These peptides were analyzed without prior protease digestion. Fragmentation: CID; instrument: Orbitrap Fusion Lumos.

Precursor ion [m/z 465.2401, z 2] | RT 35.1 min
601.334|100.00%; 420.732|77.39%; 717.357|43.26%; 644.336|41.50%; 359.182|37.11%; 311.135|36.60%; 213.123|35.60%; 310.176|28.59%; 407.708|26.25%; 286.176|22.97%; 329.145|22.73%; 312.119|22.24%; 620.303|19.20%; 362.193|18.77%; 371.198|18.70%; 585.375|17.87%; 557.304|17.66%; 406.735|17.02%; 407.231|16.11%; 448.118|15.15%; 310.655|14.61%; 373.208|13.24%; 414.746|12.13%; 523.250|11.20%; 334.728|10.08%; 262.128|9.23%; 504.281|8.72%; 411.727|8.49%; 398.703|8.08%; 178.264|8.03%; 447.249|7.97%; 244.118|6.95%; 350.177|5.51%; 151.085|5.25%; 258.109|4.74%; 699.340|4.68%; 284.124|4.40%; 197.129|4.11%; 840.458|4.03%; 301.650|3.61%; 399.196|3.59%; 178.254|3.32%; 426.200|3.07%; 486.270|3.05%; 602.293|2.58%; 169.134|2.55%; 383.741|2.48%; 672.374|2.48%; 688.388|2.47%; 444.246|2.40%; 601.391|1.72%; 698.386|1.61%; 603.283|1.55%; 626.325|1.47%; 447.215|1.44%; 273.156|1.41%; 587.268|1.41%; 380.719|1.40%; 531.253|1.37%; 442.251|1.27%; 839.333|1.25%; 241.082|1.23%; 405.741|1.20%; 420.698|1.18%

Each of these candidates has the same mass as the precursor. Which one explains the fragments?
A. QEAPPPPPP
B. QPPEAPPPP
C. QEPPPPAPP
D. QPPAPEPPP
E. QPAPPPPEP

The answer is A.

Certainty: very high
Peak assignments:
601.334	y6
717.357	b7
311.135	b3-H2O
213.123	y2
310.176	y3
329.145	b3
312.119	b3-NH3
620.303	b6
407.231	y4
523.250	b5
504.281	y5
258.109	b2
699.340	b7-H2O
426.200	b4
486.270	int. PPPPP
602.293	b6-H2O
672.374	y7
603.283	b6-NH3
241.082	b2-NH3